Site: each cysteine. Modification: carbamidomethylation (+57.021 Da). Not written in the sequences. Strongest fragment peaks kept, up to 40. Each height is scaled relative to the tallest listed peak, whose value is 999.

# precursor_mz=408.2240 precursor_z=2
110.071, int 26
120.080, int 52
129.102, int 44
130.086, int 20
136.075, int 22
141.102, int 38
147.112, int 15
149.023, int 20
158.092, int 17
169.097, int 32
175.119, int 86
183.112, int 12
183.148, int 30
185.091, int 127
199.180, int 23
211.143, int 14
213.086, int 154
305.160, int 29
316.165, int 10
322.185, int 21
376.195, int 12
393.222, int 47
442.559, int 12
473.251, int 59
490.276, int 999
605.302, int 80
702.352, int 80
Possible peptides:
1) LPDPAFR: 99%
Modified residues: none
Chemical formula: C38H58N10O10
Monoisotopic mass: 814.4337 Da
Error: -0.4 ppm
Intensity explained: 91%
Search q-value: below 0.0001
Peaks accounted for:
110.071, int 26 ?
120.080, int 52 immonium F
129.102, int 44 ?
130.086, int 20 ?
136.075, int 22 ?
141.102, int 38 int PA-CO
147.112, int 15 ?
149.023, int 20 ?
158.092, int 17 y1-NH3
169.097, int 32 int PA
175.119, int 86 y1
183.112, int 12 ?
183.148, int 30 a2
185.091, int 127 int PD-CO
199.180, int 23 ?
211.143, int 14 b2
213.086, int 154 int PD
305.160, int 29 y2-NH3
316.165, int 10 int PAF
322.185, int 21 y2
376.195, int 12 y3-NH3
393.222, int 47 y3
442.559, int 12 ?
473.251, int 59 y4-NH3
490.276, int 999 y4
605.302, int 80 y5
702.352, int 80 y6

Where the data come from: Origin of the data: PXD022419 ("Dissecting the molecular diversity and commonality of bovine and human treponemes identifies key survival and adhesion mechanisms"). Sample details: material: cell pellet. Digestion protease: trypsin. Instrument | Q Exactive.